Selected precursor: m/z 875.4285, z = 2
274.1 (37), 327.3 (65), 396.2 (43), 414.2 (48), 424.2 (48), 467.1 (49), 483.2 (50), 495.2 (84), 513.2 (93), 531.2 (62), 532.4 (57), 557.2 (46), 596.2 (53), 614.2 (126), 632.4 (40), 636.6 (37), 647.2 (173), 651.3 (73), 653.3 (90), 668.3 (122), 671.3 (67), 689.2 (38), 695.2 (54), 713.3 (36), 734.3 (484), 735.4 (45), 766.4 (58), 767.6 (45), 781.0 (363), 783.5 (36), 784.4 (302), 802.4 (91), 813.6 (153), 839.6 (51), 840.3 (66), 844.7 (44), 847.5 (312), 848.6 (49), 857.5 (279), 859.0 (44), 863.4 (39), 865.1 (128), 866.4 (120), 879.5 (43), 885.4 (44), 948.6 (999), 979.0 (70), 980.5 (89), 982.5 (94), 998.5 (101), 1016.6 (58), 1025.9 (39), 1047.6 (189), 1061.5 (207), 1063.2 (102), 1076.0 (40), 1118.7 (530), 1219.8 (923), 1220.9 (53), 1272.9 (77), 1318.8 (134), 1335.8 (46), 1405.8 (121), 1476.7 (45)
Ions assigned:
647.2 → y5
734.3 → y6 +S
847.5 → y7 +L
948.6 → y8 +T
1061.5 → y9 +I
1118.7 → y10 +G
1219.8 → y11 +T
1318.8 → y12 +V
1405.8 → y13 +S
632.4 → b7
689.2 → b8 +G
802.4 → b9 +I
1016.6 → b11 +TL
327.3 → b4-H2O
414.2 → b5-H2O
513.2 → b6-H2O
614.2 → b7-H2O
671.3 → b8-H2O
784.4 → b9-H2O
885.4 → b10-H2O
998.5 → b11-H2O
866.4 → precursor-H2O 2+
735.4 → y6 isotope
848.6 → y7 isotope
1220.9 → y11 isotope
Candidate sequences:
  ESGASVTGITLSDEEVR | 99%
Elemental formula: C71H120N20O31 | Precursor error: -0.2 ppm | Share of listed intensity explained: 63% | Backbone bonds with an ion: 9 of 16 | From protein: Sterol 4-C-methyltransferase strm-1 (PAPYR_9081, A0ABQ8UBX8) | Neutral mass: 1748.842 Da | Order not fixed by the main ion series: E1-A4, D13-R17

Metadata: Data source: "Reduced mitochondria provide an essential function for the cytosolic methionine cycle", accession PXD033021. The sample derives from Paratrimastix pyriformis. Sample conditions: material: cells; tmt channels: differential centrifugation subcellular fractions (LOPIT). Peptides were produced with trypsin as the protease. Recorded with CID fragmentation (instrument: Orbitrap Fusion). MS2 resolution: low (0.5 m/z tolerance).